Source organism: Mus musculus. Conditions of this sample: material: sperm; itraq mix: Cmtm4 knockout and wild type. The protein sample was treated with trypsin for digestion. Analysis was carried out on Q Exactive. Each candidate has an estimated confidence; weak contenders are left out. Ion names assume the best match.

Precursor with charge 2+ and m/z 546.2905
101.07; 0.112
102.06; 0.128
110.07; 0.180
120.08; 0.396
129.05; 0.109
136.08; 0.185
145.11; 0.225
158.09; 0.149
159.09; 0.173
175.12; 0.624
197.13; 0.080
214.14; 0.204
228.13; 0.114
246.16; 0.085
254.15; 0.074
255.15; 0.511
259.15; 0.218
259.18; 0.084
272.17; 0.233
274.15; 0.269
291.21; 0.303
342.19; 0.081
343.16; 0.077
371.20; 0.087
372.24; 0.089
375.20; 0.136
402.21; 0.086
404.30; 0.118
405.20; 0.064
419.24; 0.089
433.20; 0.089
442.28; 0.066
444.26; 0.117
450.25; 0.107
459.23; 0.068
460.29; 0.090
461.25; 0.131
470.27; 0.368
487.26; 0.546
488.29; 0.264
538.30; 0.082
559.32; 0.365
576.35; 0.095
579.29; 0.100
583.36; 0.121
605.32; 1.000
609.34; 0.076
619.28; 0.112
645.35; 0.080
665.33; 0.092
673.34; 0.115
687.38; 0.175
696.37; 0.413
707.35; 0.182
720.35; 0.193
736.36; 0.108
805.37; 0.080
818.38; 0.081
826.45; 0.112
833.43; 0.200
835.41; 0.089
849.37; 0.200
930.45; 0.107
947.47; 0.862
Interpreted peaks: y1+ +R 175.12; y2+ +P 272.17; y3+ +F 419.24; y4+ +W 605.32; y5+ +D 720.35; y6+ +L 833.43; b1+ +(itraq4)-N 259.15; b2+ +L 372.24; b3+ +D 487.26; b4+ +W 673.34; y1-NH3+ 158.09; y2-NH3+ 255.15; y3-NH3+ 402.21; a4+ 645.35; immonium F 120.08; immonium W 159.09; tag ion 145.11
Top candidate: (itraq4)-NLDWFPR 0.99
Theoretical neutral mass: 1090.5682 Da
Precursor error: -1.6 ppm
Bond coverage: 6 of 6
Observed mass: 1090.566 Da